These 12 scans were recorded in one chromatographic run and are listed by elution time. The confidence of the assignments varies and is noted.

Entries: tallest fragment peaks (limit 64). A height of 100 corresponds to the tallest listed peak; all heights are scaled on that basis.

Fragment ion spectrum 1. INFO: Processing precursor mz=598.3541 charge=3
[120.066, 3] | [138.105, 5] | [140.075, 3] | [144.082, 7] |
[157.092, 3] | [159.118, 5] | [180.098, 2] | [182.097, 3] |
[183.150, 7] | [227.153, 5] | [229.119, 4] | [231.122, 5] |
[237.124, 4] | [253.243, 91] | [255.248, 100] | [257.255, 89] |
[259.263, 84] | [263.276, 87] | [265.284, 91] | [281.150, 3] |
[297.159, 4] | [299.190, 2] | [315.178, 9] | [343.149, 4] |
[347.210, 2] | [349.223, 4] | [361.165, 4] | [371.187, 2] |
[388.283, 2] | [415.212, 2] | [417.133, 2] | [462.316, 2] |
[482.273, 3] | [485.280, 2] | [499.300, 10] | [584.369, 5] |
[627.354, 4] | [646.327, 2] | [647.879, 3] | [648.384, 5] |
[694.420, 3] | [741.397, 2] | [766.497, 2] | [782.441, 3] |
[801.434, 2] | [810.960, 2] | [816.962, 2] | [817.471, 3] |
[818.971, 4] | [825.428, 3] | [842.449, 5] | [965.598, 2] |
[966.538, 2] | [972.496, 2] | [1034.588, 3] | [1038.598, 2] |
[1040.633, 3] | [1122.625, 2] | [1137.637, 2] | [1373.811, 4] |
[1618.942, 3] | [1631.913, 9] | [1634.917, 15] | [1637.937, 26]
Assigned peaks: 499.300 [y5] | 627.354 [y6 +Q] | 741.397 [y7 +N] | 842.449 [y8 +T] | 1373.811 [y10 +K[TMTpro]V] | 647.879 [b6^2] | 1618.942 [b10] | 482.273 [y5-NH3] | 825.428 [y8-NH3]
Hits:
1. [TMTpro]-DK[TMTpro]VTNQPIGGR (90%)
Formula: C65[13C]14H135N19[15N]4O23
Precursor error: -2.6 ppm
Cleavages seen: 6 of 10
Order taken from the database: K2-V3, P7-G10

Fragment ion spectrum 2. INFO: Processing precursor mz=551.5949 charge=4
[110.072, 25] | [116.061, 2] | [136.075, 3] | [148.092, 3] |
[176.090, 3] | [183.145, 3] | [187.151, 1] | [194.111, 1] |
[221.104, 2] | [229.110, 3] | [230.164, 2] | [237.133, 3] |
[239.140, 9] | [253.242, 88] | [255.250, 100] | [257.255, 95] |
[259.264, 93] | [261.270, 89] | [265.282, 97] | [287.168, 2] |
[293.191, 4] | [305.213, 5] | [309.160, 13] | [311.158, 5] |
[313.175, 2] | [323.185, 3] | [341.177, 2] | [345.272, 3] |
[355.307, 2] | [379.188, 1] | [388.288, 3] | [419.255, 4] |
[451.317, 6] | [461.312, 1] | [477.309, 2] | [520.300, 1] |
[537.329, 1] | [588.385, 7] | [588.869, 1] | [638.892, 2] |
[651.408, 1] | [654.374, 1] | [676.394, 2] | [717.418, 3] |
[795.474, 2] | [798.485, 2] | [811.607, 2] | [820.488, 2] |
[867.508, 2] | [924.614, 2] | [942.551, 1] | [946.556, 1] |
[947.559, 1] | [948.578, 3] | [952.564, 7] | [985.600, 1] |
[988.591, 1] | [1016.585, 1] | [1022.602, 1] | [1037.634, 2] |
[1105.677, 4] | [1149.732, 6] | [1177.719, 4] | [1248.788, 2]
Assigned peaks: 451.317 [y1 +K[TMTpro]] | 588.385 [y2 +H] | 717.418 [y3 +E] | 419.255 [b1 +[TMTpro]-N] | 520.300 [b2 +T] | 1177.719 [b6] | 638.892 [b7^2 +V] | 924.614 [a3] | 110.072 [imm H] | 305.213 [whole tag]
Hits:
1. [TMTpro]-NTK[TMTpro]PGAVPIEHK[TMTpro] (90%)
Formula: C81[13C]21H170N20[15N]6O26
Precursor error: +9.0 ppm
Cleavages seen: 7 of 11
Order taken from the database: K3-A6, P8-I9

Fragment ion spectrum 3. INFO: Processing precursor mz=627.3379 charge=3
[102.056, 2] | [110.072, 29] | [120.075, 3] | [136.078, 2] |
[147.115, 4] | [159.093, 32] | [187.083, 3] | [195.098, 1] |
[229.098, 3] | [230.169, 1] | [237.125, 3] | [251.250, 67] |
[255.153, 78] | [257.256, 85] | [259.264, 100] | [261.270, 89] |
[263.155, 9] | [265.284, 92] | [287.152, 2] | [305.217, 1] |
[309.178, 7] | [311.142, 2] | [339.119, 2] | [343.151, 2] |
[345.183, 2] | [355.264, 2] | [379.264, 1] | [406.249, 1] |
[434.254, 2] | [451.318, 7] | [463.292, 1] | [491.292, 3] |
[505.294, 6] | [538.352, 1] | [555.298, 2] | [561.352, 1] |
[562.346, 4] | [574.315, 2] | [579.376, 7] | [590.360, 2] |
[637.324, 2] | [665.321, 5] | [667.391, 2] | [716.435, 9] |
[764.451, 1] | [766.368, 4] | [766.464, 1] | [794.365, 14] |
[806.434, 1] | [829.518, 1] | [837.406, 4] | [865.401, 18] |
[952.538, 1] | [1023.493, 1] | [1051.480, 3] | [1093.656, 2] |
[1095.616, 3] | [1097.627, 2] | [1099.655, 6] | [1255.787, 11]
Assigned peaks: 451.318 [y1 +K[TMTpro]] | 579.376 [y2 +Q] | 716.435 [y3 +H] | 829.518 [y4 +L] | 434.254 [b1 +[TMTpro]-E] | 505.294 [b2 +A] | 665.321 [b3 +C[Carbamidomethyl]] | 794.365 [b4 +E] | 865.401 [b5 +A] | 1051.480 [b6 +W] | 562.346 [y2-NH3] | 637.324 [a3] | 766.368 [a4] | 837.406 [a5] | 102.056 [imm E] | 110.072 [imm H] | 159.093 [imm W]
Hits:
1. [TMTpro]-EAC[Carbamidomethyl]EAWLHQK[TMTpro] (99%)
Formula: C71[13C]14H132N18[15N]4O23S
Precursor error: +0.6 ppm
Cleavages seen: 9 of 9
Order taken from the database: none

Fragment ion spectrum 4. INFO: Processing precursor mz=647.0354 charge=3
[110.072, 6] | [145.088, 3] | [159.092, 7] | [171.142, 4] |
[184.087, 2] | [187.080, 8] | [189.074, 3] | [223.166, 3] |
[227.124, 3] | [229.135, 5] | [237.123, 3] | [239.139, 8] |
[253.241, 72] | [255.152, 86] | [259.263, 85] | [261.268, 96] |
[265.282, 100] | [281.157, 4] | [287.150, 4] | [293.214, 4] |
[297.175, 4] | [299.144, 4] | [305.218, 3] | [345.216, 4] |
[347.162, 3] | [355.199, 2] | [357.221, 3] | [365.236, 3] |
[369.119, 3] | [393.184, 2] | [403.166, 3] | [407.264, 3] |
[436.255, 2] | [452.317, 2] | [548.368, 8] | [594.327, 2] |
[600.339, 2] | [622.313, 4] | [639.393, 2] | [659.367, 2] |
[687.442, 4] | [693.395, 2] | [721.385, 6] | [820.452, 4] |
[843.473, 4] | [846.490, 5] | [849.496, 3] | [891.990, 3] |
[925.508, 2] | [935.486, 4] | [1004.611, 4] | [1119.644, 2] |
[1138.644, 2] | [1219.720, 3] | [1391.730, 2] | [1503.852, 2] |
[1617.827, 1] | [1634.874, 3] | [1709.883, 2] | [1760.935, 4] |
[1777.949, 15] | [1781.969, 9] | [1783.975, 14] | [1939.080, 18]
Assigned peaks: 548.368 [y2 +PK[TMTpro]] | 1004.611 [y6] | 1119.644 [y7 +D] | 1503.852 [y11] | 436.255 [b1 +[TMTpro]-M] | 622.313 [b3 +GE] | 721.385 [b4 +V] | 820.452 [b5 +V] | 935.486 [b6 +D] | 1391.730 [b10] | 687.442 [y3-NH3] | 594.327 [a3] | 693.395 [a4] | 1939.080 [precursor]
Hits:
1. [TMTpro]-MGEVVDNSVRPK[TMTpro] (90%)
Formula: C71[13C]14H145N19[15N]4O25S
Precursor error: -0.5 ppm
Cleavages seen: 6 of 11
Order taken from the database: G2-E3, N7-R10, P11-K12

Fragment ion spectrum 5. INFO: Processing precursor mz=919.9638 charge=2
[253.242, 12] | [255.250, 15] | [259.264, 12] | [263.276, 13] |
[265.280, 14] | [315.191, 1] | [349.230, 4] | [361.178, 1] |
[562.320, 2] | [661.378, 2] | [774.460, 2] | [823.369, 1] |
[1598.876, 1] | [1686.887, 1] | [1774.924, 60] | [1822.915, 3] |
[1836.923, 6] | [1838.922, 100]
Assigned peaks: 823.369 [y7] | 562.320 [b3 +[TMTpro]-AGE] | 661.378 [b4 +V] | 774.460 [b5 +I] | 1838.922 [precursor]
Hits:
1. [TMTpro]-AGEVINQPM[Oxidation]MMAAR (35%)
2. [TMTpro]-AGEVINQPMMM[Oxidation]AAR (25%)
3. [TMTpro]-AGEVINQPMM[Oxidation]MAAR (25%)

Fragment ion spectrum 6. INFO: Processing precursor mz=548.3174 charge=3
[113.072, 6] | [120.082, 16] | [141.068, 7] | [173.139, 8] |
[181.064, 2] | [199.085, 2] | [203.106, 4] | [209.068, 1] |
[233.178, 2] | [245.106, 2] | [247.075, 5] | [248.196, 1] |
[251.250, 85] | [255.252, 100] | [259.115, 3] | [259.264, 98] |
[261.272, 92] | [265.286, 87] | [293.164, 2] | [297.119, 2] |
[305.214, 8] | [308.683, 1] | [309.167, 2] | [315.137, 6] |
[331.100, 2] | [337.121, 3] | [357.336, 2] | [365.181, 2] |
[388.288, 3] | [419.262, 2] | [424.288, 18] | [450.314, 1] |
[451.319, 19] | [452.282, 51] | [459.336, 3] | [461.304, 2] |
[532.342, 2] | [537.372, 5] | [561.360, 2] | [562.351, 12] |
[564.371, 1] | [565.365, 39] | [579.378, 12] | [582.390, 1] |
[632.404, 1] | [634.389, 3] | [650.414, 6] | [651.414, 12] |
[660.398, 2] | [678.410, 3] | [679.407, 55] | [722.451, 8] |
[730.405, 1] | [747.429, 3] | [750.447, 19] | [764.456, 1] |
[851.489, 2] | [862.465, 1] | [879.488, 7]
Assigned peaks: 451.319 [y1 +K[TMTpro]] | 579.378 [y2 +Q] | 650.414 [y3 +A] | 764.456 [y4 +N] | 452.282 [b1 +[TMTpro]-F] | 565.365 [b2 +L] | 679.407 [b3 +N] | 750.447 [b4 +A] | 879.488 [b5 +E] | 562.351 [y2-NH3] | 632.404 [y3-H2O] | 747.429 [y4-NH3] | 862.465 [b5-NH3] | 424.288 [a1] | 537.372 [a2] | 651.414 [a3] | 722.451 [a4] | 851.489 [a5] | 120.082 [imm F] | 305.214 [whole tag]
Hits:
1. [TMTpro]-FLNAENAQK[TMTpro] (99%)
Formula: C61[13C]14H121N15[15N]4O21
Precursor error: -1.9 ppm
Cleavages seen: 8 of 8
Order taken from the database: none

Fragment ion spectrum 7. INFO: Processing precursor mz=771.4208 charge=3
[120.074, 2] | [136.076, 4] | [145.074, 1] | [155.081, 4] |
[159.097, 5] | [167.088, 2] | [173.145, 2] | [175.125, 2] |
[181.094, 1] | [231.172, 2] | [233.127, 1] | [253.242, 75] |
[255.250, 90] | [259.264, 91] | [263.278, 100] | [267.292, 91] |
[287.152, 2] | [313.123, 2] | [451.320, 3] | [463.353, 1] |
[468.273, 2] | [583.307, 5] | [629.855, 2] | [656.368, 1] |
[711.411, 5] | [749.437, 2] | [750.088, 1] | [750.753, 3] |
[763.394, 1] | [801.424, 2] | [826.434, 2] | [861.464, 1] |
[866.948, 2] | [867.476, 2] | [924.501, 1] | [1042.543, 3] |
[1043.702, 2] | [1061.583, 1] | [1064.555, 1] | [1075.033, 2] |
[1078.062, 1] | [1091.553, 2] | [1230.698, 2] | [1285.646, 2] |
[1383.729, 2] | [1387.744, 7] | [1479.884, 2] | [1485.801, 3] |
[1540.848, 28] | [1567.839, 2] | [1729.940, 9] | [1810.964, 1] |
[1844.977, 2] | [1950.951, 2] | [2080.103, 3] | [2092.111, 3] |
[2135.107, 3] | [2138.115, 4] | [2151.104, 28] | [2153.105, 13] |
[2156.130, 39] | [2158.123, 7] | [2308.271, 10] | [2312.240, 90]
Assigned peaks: 451.320 [y1 +K[TMTpro]] | 711.411 [y3 +EM] | 826.434 [y4 +D] | 1729.940 [y9] | 1844.977 [y10 +D] | 468.273 [b1 +[TMTpro]-Y] | 583.307 [b2 +D] | 629.855 [b5^2 +GK[TMTpro]W] | 1387.744 [b6 +E] | 801.424 [b8^2 +VD] | 2312.240 [precursor] | 136.076 [imm Y]
Hits:
1. [TMTpro]-YDGK[TMTpro]WEVDEMK[TMTpro] (90%)
Formula: C86[13C]21H165N17[15N]6O30S
Precursor error: +2.8 ppm
Cleavages seen: 7 of 10
Order taken from the database: G3-W5, E9-M10

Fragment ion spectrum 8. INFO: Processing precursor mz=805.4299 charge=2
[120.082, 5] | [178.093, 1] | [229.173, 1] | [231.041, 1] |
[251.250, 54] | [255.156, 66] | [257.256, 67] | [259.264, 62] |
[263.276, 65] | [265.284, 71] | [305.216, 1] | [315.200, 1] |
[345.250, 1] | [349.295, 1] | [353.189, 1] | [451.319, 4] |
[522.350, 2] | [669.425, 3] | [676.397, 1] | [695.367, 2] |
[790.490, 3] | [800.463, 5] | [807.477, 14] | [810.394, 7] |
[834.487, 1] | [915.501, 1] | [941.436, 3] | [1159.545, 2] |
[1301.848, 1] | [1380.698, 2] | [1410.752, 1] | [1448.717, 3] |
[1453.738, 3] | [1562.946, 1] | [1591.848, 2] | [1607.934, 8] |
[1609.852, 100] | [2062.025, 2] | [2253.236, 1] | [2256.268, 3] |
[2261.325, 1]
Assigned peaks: 451.319 [y1 +K[TMTpro]] | 522.350 [y2 +A] | 669.425 [y3 +F] | 800.463 [y4 +M] | 915.501 [y5 +D] | 695.367 [b4] | 810.394 [b5 +D] | 941.436 [b6 +M] | 1159.545 [b8 +FA] | 1609.852 [precursor] | 120.082 [imm F] | 305.216 [whole tag]
Hits:
1. [TMTpro]-GGFEDMFAK[TMTpro] (90%)
Formula: C61[13C]14H114N12[15N]4O20S
Precursor error: -0.9 ppm
Cleavages seen: 5 of 8
Order taken from the database: G1-E4

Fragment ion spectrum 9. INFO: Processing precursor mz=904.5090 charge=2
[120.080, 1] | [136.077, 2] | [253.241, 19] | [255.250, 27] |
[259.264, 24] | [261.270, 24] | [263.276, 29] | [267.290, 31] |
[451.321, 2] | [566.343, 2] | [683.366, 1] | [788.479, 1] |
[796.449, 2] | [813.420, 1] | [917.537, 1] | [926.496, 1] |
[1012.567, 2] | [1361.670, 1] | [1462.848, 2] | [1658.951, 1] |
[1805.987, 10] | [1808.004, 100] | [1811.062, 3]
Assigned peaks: 451.321 [y1 +K[TMTpro]] | 566.343 [y2 +D] | 1012.567 [y6] | 683.366 [b4] | 796.449 [b5 +I] | 1808.004 [precursor] | 120.080 [imm F] | 136.077 [imm Y]
Hits:
1. [TMTpro]-YGASIGEFLDK[TMTpro] (90%)
Formula: C71[13C]14H132N14[15N]4O24
Precursor error: +1.2 ppm
Cleavages seen: 4 of 10
Order taken from the database: Y1-S4, G6-L9

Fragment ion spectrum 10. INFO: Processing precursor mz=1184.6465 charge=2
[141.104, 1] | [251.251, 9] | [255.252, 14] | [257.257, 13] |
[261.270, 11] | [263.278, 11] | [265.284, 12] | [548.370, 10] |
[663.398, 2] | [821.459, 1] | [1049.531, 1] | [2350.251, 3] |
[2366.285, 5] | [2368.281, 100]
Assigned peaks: 548.370 [y2 +PK[TMTpro]] | 663.398 [y3 +D] | 821.459 [b5] | 1049.531 [b7 +NN] | 2368.281 [precursor]
Hits:
1. [TMTpro]-SGC[Carbamidomethyl]IVNNPAEFIVDPK[TMTpro] (90%)
Formula: C93[13C]14H172N22[15N]4O31S
Precursor error: +1.3 ppm
Cleavages seen: 4 of 15
Order taken from the database: S1-V5, P8-V13, P15-K16

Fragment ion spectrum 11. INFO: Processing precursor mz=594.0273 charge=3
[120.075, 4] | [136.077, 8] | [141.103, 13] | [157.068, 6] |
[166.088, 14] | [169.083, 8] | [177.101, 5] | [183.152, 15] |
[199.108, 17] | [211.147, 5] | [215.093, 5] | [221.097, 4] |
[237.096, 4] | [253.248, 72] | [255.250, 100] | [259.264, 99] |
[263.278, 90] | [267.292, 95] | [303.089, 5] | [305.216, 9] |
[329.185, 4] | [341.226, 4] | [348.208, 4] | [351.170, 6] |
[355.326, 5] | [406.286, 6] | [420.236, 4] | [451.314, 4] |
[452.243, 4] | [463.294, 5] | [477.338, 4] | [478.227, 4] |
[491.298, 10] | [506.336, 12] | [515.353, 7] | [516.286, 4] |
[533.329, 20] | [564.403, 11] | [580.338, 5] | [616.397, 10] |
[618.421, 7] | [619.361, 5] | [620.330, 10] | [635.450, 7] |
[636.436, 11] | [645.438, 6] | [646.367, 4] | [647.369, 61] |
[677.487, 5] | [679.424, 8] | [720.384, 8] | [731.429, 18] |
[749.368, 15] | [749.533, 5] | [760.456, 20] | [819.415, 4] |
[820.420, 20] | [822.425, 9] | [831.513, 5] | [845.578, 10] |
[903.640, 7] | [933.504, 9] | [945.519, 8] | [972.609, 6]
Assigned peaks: 451.314 [y1 +K[TMTpro]] | 564.403 [y2 +L] | 679.424 [y3 +D] | 420.236 [b1 +[TMTpro]-D] | 533.329 [b2 +I] | 647.369 [b3 +N] | 760.456 [b4 +L] | 972.609 [b6 +VI] | 305.216 [whole tag]
Hits:
1. [TMTpro]-DINLVIEDLK[TMTpro] (90%)
Formula: C68[13C]14H140N14[15N]4O24
Precursor error: -2.1 ppm
Cleavages seen: 8 of 9
Order taken from the database: V5-I6

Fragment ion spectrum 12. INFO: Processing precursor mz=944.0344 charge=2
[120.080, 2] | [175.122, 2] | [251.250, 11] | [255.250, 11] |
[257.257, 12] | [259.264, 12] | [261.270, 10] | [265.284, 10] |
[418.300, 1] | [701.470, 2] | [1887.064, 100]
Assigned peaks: 175.122 [y1 +R] | 418.300 [b1 +[TMTpro]-L] | 1887.064 [precursor]
Hits:
1. [TMTpro]-LLGILDVENIPC[Carbamidomethyl]AR (60%)
2. another sequence or form (40%)

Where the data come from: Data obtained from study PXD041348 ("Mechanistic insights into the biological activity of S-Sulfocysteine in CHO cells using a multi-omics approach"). The sample under study is from Cricetulus griseus. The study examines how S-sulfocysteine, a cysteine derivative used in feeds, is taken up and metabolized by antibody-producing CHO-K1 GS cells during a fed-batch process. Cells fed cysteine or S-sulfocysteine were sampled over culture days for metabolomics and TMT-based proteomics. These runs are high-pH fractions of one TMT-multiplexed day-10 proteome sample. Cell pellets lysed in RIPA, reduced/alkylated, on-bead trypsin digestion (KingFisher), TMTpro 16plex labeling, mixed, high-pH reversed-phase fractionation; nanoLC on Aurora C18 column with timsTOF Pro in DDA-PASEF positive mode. Sample conditions: run type: fraction series; strain: CHO-K1 GS; material: cells; extract: tryptic peptides, high pH reversed-phase fraction; fraction: fraction 3. Enzyme: trypsin. MS used: timsTOF Pro.